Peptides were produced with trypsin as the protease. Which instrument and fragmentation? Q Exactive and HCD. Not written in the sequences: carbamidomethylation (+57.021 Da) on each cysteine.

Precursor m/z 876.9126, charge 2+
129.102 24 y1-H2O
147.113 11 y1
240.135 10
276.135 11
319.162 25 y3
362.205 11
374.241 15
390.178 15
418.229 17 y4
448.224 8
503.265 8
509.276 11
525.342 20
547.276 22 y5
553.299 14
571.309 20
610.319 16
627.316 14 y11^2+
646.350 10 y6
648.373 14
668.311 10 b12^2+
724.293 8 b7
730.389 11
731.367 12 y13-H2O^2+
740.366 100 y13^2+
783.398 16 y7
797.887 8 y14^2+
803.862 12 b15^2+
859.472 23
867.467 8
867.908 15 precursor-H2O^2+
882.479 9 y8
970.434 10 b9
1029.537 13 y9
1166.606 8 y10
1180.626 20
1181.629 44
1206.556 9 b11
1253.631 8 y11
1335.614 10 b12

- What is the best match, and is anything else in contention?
  1) ASDPESHFVHVEVGDK (prob. 0.99)

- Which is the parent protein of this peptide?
  Thioredoxin domain-containing protein 17 (PSYICH_LOCUS2595, A0A9P0CLM7), residues 60 to 75.

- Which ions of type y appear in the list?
  y1, y3, y4, y5, y6, y7, y8, y9, y10, y11, y13 and y14.